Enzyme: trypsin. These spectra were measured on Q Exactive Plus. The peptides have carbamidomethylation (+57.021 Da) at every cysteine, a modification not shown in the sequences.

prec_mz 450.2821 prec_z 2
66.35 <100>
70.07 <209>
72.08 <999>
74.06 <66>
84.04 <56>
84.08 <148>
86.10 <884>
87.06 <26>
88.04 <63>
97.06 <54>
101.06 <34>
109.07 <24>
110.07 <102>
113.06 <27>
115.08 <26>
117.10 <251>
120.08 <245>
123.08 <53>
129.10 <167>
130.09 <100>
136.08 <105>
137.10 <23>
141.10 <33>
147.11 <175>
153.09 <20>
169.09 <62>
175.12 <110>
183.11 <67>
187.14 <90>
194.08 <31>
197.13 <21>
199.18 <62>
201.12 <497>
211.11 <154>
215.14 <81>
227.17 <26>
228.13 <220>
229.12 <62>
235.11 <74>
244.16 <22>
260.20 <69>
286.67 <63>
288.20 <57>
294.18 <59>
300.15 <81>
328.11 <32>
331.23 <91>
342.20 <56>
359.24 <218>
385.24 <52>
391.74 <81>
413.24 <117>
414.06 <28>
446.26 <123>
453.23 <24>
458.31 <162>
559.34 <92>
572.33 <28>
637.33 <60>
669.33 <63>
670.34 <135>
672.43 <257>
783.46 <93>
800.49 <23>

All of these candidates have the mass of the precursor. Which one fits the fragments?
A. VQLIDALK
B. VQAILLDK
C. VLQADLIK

Chosen: A (VQLIDALK).

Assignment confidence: near certain, 99%
Annotated peaks: V immonium = 72.08; L/I immonium = 86.10; internal ID-CO = 201.12; y6 = 672.43; b2 = 228.13; y1 = 147.11; y1-H2O = 129.10; b2-NH3 = 211.11; K-NH3 immonium = 84.08; y4 = 446.26; y1-NH3 = 130.09; y7-NH3 = 783.46; y5 = 559.34; y3 = 331.23; internal IDA = 300.15; y7-H2O²⁺ = 391.74; y2 = 260.20; D immonium = 88.04; internal ID = 229.12; internal LI-CO = 199.18; internal LID = 342.20; Q-NH3 immonium = 84.04; internal LI = 227.17; y7 = 800.49